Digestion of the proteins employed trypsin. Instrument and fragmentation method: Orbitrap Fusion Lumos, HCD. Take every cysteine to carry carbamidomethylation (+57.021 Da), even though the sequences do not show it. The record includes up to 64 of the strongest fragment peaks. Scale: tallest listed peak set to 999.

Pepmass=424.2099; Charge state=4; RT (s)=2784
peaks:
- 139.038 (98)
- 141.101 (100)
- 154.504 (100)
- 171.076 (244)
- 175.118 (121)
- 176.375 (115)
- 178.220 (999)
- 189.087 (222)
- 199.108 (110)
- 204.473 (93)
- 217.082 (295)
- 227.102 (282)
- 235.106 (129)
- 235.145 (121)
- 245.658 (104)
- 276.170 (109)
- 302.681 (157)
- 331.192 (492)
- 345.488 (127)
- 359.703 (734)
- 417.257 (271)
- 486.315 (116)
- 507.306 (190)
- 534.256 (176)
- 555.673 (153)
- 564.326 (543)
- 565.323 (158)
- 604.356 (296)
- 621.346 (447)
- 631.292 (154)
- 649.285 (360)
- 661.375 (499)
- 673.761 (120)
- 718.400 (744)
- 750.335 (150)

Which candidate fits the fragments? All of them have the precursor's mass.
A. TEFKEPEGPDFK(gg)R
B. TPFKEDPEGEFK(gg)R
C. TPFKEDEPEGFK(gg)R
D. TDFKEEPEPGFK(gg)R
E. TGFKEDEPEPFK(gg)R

D.

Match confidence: near certain, 99%
Fragment ions:
y1 175.118
a2 189.087
b2 217.082
y5^2 359.703
y2 417.257
internal FKEE 534.256
y3 564.326
y4 621.346
y5 718.400
b6 750.335